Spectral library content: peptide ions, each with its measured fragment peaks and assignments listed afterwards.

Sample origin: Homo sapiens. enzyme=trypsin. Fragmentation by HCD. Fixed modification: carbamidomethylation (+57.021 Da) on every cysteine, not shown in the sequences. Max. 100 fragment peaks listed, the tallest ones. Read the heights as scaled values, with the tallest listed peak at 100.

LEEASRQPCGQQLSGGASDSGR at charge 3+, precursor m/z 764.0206
158.09   2 [y1-17]
159.08   3 [internal AS]
169.13   17
175.12   14 [y1]
184.11   7
185.09   11
186.09   3 [internal GQ]
187.07   4
189.07   3
197.13   12
201.12   3 [internal LS]
202.12   9
212.10   10
213.09   8
215.12   2
215.14   43 [a2]
218.15   7
230.11   8
242.15   3 [internal QL]
243.13   39 [b2]
244.09   3
244.13   2
256.17   2
257.12   3 [internal QQ]
259.09   3 [internal EE]
284.16   4
292.13   3
297.12   2
318.11   3
319.17   30 [y3]
356.17   3
372.18   11 [b3]
381.21   3
423.23   7
443.16   7
460.19   3
476.17   3
479.22   3
500.28   7
521.23   11 [y5]
530.25   2 [b5]
557.30   3
562.24   2
571.22   7
592.26   8 [y6]
607.28   9
618.26   2
649.29   15 [y7]
654.36   51
686.35   14 [b6]
692.81   2 [b12^2+]
700.35   11
706.31   46 [y8]
707.30   11
721.35   3
735.33   3
745.33   3
746.42   3
747.39   4
775.33   3 [y9-18]
786.39   6
793.34   100 [y9]
814.40   31 [b7]
815.39   9
850.36   7
873.33   2
880.45   13
881.44   3
888.40   2
906.43   43 [y10]
937.45   8
994.48   10
1013.44   13
1014.42   9
1016.45   2
1017.45   7 [y11-17]
1024.47   3 [y20^2+]
1034.50   13 [y11]
1035.48   6
1036.45   8
1051.52   27
1052.49   10
1071.46   3
1100.47   19
1101.46   10
1128.47   6
1142.49   3
1219.54   4
1220.56   3
1229.55   2
1232.56   10
1233.57   2
1234.56   3
1237.55   8
1256.56   16 [b11]
1257.55   7
1296.60   14
1297.55   10
1298.58   3
1384.60   3
ID confidence: 0.99

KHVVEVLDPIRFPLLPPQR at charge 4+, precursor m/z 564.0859
110.07   4 [immonium H]
120.08   6 [immonium F]
129.10   3
133.09   2
136.08   13
157.13   2
175.12   18 [y1]
185.13   2
185.16   2
199.18   7 [internal LL-28]
201.12   4 [internal VE-28]
227.17   2 [internal LL]
229.12   7 [internal VE]
231.12   4
244.09   2
248.13   2
249.14   26 [y4^2+]
266.16   3 [b2]
284.01   4
288.20   4
297.17   2 [b5^2+]
312.16   2
313.02   5
328.18   2 [internal VVE]
332.71   2
341.18   2
346.71   7 [b6^2+]
361.20   5
362.22   4
362.72   4
364.20   2
365.23   5 [b3]
367.24   2 [internal PIR]
389.25   2
400.23   19 [y3]
401.28   6
403.24   2
405.16   7
405.72   5
441.24   2
460.25   23
460.76   7 [b8^2+]
463.74   6
464.30   7 [b4]
464.95   7
478.61   2 [b12^3+]
480.26   4 [y4-17]
497.28   75 [y4]
514.31   4 [internal PIRF]
525.30   2
538.35   5
555.28   2
555.78   7
555.88   2
575.33   5 [b5-18]
593.34   13 [b5]
609.83   2
610.36   7 [y5]
623.31   33
652.39   5
653.38   2
658.90   2
667.41   100 [y11^2+]
692.41   22 [b6]
694.35   32
706.42   2 [y6-17]
717.31   1
717.42   15 [b12^2+]
723.43   8
724.45   14 [internal PIRFPL]
724.92   30 [y12^2+]
726.44   2
727.31   3
739.39   2
752.33   5
758.44   4
768.38   3
781.46   11 [y13^2+]
793.41   2
805.49   5 [b7]
807.43   12
808.46   7
808.98   2
810.43   6
812.54   2
820.51   2 [y7]
822.49   29 [b14^2+]
837.53   7
839.48   2
864.45   2
878.47   2
879.03   6 [b15^2+]
879.53   9 [b15^2+ isotope]
881.47   17
883.46   2
920.52   7 [b8]
952.56   3
953.49   2
1652.81   2
2127.53   2
ID confidence: 0.99

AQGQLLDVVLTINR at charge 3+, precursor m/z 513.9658
111.04   2
116.07   3
120.08   3
129.05   1
129.10   9
130.09   2
136.08   2
144.10   1
147.06   1
151.40   1
158.09   2 [y1-17]
159.09   2
170.81   1
171.15   2
175.12   14 [y1]
183.08   7 [b2-17]
185.16   2
186.09   3 [internal QG]
187.11   3
187.14   3 [internal LT-28]
197.13   9 [internal LT-18]
199.18   2
200.10   10 [b2]
201.12   4 [internal LD-28]
215.14   4 [internal LT]
221.13   3
224.58   1
225.12   2
227.10   2
229.12   4 [internal LD]
231.10   2
249.16   2
252.15   2 [y4^2+]
255.11   2
272.13   8 [y2-17]
288.20   5
289.16   7 [y2]
299.17   5 [internal GQL]
299.68   4 [y5-18^2+]
342.20   7 [internal LLD]
356.14   4
385.18   4 [b4]
401.28   2
402.24   25 [y3]
412.25   2 [internal GQLL]
416.26   7
426.91   2
441.27   2 [internal LLDV]
455.17   4
464.95   2
485.86   2
486.27   3 [y4-17]
486.79   3
498.27   13 [b5]
503.29   96 [y4]
523.53   2
594.32   3 [b6-17]
598.36   4 [y5-18]
611.35   3 [b6]
616.38   100 [y5]
617.57   2
624.83   3
626.35   3
656.37   3
697.43   8 [y6-18]
708.36   3 [b7-18]
715.44   28 [y6]
726.38   36 [b7]
745.42   9
749.42   4
780.42   3
795.43   3
797.45   2 [a8]
807.44   2 [b8-18]
808.42   4 [b8-17]
814.51   4 [y7]
825.44   18 [b8]
844.49   4
924.49   9
925.48   3
929.54   10 [y8]
ID confidence: 0.99

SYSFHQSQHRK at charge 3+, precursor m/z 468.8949
101.07   3 [immonium Q]
104.10   2
110.06   1
110.07   26 [immonium H]
120.08   4 [immonium F]
120.09   6
129.10   11 [y1-18]
133.13   35
134.11   4
136.06   1
136.08   28 [immonium Y]
137.12   5
147.11   3 [y1]
151.14   4
155.13   3
160.08   1
165.12   5
175.12   6
178.09   9
181.14   8
185.13   8
186.09   3
199.18   3
201.15   4
204.16   8
207.11   7
221.10   2
223.11   100 [a2]
223.15   3
224.15   1
227.17   1
235.15   4
239.14   5
242.16   7
249.10   6
251.10   8 [b2]
251.15   4
257.12   9
259.17   2
266.12   6 [internal HQ]
288.20   8
294.22   4
302.18   3
311.17   1
323.10   1
325.19   1
328.20   3
336.28   2
354.15   5 [internal SFH-18]
354.19   1
356.19   6
363.24   3
367.77   1
370.21   8
372.16   9 [internal SFH]
378.20   4
383.70   1 [y6-17^2+]
387.73   3
395.23   2
396.70   5
401.28   7
405.22   38
405.28   2
406.18   1
407.31   6
411.29   4
417.25   2
433.27   3
433.83   1
440.27   6 [y3]
443.22   4
451.20   3
451.26   6
451.74   4 [y7-18^2+]
452.23   1 [y7-17^2+]
459.26   2
460.74   28 [y7^2+]
467.27   1
500.22   3 [internal SFHQ]
504.74   3
513.74   9
534.27   10 [y8^2+]
568.32   3 [y4]
568.79   6 [y9-18^2+]
569.28   7 [y9-17^2+]
577.79   64 [y9^2+]
582.78   1
586.27   1
595.28   2
602.41   18
650.82   3 [y10-17^2+]
655.36   13 [y5]
659.32   7 [y10^2+]
687.41   2
716.52   1
734.53   10
766.40   4 [y6-17]
783.42   18 [y6]
892.45   1
920.47   4 [y7]
ID confidence: 0.99

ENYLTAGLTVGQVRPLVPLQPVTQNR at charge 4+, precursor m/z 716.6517
197.13   7 [internal VP]
199.07   1
199.18   1
201.12   3 [internal TV]
211.14   16 [internal PL]
214.12   8
215.14   5 [internal LT]
216.10   2 [a2]
225.12   1
226.08   7 [b2-18]
226.12   1 [internal QP]
228.17   7
230.11   3 [internal TQ]
231.10   3
242.15   4 [internal LQ]
243.13   4
244.09   17 [b2]
249.16   2
254.15   3
272.13   1 [y2-17]
278.11   2 [internal NY]
289.16   1 [y2]
298.18   1 [internal PVT]
303.00   2
310.21   1 [internal PLV]
311.17   1
311.21   1
314.17   1
315.20   1
325.19   3 [internal QPV]
327.20   5
339.20   22 [internal PLQ]
343.20   3 [internal LTAG]
344.12   1
357.70   3 [y6^2+]
360.19   1
361.15   5
375.20   2
389.15   12 [b3-18]
407.16   13 [b3]
412.72   3 [y7-18^2+]
417.12   1
417.22   3 [y3]
426.24   1 [internal QPVT]
456.24   6
466.31   3 [internal VRPL]
474.23   3
475.22   1
501.24   3 [y4-17]
502.23   4 [b4-18]
518.27   21 [y4]
527.28   5
585.26   5
603.28   5 [b5-18]
617.34   9 [y5]
621.29   1 [b5]
656.30   3
657.29   1
674.31   3 [b6-18]
675.30   1 [b6-17]
697.37   5 [y6-17]
704.35   2
708.32   2
714.39   100 [y6]
731.33   3 [b7-18]
735.34   3
749.35   1 [b7]
750.46   9
792.37   8
803.41   3
825.42   6 [y7-17]
842.45   10 [y7]
844.44   1
849.52   3
862.43   2 [b8]
902.01   1
902.49   3
905.44   1
950.59   6
951.57   3
955.53   2 [y8]
960.59   2
976.49   3
983.54   1
1021.61   1
1052.59   5 [y9]
1088.68   4
1089.65   3
1092.67   3
1105.53   3
1120.69   8
1122.67   1
1160.70   2
1191.71   5
1193.69   2
1292.77   7
1330.81   3
1401.86   1
1405.83   1
1502.87   2
ID confidence: 0.99

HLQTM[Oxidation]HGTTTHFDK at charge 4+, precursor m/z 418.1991
110.07   100 [immonium H]
113.07   3
117.10   4
120.08   22 [immonium F]
129.10   27 [y1-18]
130.09   19 [y1-17]
131.08   4 [internal GT-28]
131.12   4
136.08   11
138.07   3
147.11   30 [y1]
154.09   4
157.10   4
157.13   4
159.08   4 [internal GT]
167.09   4 [internal HG-28]
172.10   5
173.13   4
175.12   5
185.09   7
195.09   6 [internal HG]
197.13   3
217.63   3
218.15   6
223.16   31 [a2]
225.10   5
226.12   4
228.13   5
231.63   3 [b4-18^2+]
233.17   4
239.11   3 [internal TH]
242.11   3
242.15   5 [internal LQ]
244.13   3 [y2-18]
251.15   39 [b2]
257.14   5 [internal HF-28]
262.14   20 [y2]
263.10   3 [internal FD]
273.64   12 [y4^2+]
281.11   4
285.14   9 [internal HF]
294.19   5
296.14   4 [internal HGT]
303.21   8
318.15   3
323.68   5
324.16   3 [y5^2+]
327.68   3
336.68   8
348.50   3 [y9^3+]
348.84   3 [y9^3+ isotope]
350.68   4
351.18   3
361.20   13 [b3-18]
368.68   7
375.86   3
379.21   9 [b3]
382.68   5 [b6^2+]
400.16   7 [internal HFD]
402.20   5 [parent-64^4+]
402.45   7 [parent-64^4+ isotope]
407.20   3
407.70   3
409.21   30 [y3]
411.19   5 [b7^2+]
420.71   3
425.21   3 [y7^2+]
429.72   7
436.23   3
449.20   4
453.72   4 [y8^2+]
461.72   6 [b8^2+]
462.25   8 [b4-18]
471.23   5
480.26   8 [b4]
481.22   6
487.23   4 [internal TTHF]
491.75   3
498.23   5
503.24   6 [b9-18^2+]
508.56   3 [b13^3+]
512.75   6
521.76   3
522.25   11 [y9^2+]
528.26   4 [y4-18]
544.75   3
545.28   6
546.27   15 [y4]
553.76   3 [b10-18^2+]
563.30   6 [b5-64]
563.77   4
589.31   3
606.33   6
627.30   5 [b5]
647.32   6 [y5]
669.81   5
748.36   6 [y6]
760.33   7
845.43   3
906.43   9 [y8]
ID confidence: 0.99